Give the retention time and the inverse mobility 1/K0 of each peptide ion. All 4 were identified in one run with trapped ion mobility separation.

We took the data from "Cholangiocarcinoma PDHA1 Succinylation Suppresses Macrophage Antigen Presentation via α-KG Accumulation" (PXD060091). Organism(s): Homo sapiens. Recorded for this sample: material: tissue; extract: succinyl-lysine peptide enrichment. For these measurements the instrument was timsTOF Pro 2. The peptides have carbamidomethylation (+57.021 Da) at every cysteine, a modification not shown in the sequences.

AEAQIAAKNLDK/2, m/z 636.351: 10.7 min, 1/K0 0.962
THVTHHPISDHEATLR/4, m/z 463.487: 7.0 min, 1/K0 0.835
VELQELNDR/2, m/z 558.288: 21.9 min, 1/K0 0.905
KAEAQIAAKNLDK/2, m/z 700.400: 7.9 min, 1/K0 1.051